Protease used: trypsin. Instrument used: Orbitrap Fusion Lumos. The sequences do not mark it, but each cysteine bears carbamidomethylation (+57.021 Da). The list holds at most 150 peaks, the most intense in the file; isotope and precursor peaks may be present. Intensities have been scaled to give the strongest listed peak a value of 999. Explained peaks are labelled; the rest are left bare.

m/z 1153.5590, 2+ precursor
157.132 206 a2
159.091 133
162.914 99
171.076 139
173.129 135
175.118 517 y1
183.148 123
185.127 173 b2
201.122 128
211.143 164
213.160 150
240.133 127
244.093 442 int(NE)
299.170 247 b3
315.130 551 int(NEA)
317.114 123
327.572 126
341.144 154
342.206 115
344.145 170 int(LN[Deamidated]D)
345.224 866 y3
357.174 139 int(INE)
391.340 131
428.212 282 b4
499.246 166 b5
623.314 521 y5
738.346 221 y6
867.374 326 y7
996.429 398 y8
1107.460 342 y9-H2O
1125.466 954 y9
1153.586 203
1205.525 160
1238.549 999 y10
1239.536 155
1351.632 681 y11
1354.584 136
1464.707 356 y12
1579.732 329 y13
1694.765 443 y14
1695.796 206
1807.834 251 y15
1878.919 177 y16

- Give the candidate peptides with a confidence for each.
  AINEALN[Deamidated]DLLIEEEDYN[Deamidated]GLR
Match confidence: 99%

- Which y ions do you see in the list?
  y1, y3, y5, y6, y7, y8, y9, y10, y11, y12, y13, y14, y15 and y16.

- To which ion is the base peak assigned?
  m/z 1238.549 is due to y10, that is, the last 10 residues (IEEEDYNGLR), charge 1+.